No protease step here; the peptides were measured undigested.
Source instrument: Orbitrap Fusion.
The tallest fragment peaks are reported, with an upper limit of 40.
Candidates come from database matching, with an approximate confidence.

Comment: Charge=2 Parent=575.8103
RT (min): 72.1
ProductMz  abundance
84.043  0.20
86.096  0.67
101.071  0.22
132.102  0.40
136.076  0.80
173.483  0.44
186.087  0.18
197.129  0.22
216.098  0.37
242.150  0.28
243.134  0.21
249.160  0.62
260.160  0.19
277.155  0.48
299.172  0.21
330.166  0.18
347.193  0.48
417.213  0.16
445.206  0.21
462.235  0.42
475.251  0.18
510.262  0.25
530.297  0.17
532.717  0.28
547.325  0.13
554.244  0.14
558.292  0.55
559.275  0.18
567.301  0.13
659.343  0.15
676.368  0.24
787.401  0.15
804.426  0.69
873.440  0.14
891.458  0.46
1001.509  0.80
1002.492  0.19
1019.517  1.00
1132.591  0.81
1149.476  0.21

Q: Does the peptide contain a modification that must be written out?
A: No modifications to list.

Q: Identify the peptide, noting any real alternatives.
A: {"YLANLTQSQI": "99%"}

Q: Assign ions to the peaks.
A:
1019.517  b9+
1001.509  b9-H2O+
136.076  immonium Y
804.426  b7+
86.096  immonium L/I
249.160  a2+
558.292  b5-NH3+
277.155  b2+
347.193  y3+
891.458  b8+
462.235  b4+
132.102  y1+
216.098  QS internal
242.150  y2-H2O+
676.368  b6+
101.071  immonium Q
299.172  LAN internal
445.206  b4-NH3+
243.134  y2-NH3+
84.043  immonium Q-NH3
1002.492  b9-NH3+
260.160  y2+
475.251  y4+
330.166  y3-NH3+
186.087  AN internal
559.275  y5-NH3+
659.343  b6-NH3+
787.401  b7-NH3+
873.440  b8-H2O+
567.301  parent-NH3++

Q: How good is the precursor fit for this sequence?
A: The deviation from the calculated m/z of 575.8088 is +2.7 ppm.